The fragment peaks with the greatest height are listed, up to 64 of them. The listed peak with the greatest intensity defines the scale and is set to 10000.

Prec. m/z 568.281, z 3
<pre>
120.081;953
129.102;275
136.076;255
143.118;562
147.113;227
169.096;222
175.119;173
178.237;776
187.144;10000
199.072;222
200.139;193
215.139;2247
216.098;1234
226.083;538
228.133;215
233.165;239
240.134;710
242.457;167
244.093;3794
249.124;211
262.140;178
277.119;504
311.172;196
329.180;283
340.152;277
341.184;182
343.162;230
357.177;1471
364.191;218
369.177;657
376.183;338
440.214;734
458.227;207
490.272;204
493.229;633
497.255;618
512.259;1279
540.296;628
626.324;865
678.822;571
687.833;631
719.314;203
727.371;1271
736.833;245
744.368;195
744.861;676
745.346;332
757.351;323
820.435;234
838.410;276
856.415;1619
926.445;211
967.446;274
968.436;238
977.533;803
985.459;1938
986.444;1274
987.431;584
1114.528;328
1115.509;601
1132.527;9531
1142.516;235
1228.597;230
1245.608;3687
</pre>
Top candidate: TLNEIFEETHLNDK
Est. probability: 99%
Mods: none
Formula: C74H115N19O27
Theoretical neutral mass: 1701.8210 Da
Backbone bonds with an ion: 11 of 13
Taxon: Trichoplusia ni
Neutral mass: 1701.821 Da
Stretches of unproven order: T1-L2, H10-L11
Peaks accounted for: 120.081 F immonium, 129.102 y1-H2O+, 147.113 y1+, 187.144 a2+, 200.139 internal LN-CO, 215.139 b2+, 216.098 internal NE-CO, 226.083 internal NE-H2O, 228.133 internal LN, 244.093 internal NE, 249.124 internal FE-CO, 262.140 y2+, 277.119 internal FE, 311.172 b3-H2O+, 329.180 b3+, 343.162 internal LND, 357.177 internal LNE, 364.191 y6++, 376.183 y3+, 440.214 b4-H2O+, 458.227 b4+, 493.229 y8++, 626.324 y5+, 678.822 y11-H2O++, 687.833 y11++, 727.371 y6+, 744.861 y12++, 838.410 y7-H2O+, 856.415 y7+, 967.446 y8-H2O+, 968.436 y8-NH3+, 985.459 y8+, 1114.528 y9-H2O+, 1115.509 y9-NH3+, 1132.527 y9+, 1228.597 y10-NH3+, 1245.608 y10+

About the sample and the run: The study covers Spodoptera frugiperda and Trichoplusia ni. The sample: strain: High Five; material: cells; extract: tryptic peptides, high pH reversed-phase prefractionated; method: MaxQuant Andromeda peak list, HCD FTMS. Proteins were cut into peptides with trypsin. Note that fragments of known charge are reported as if singly charged.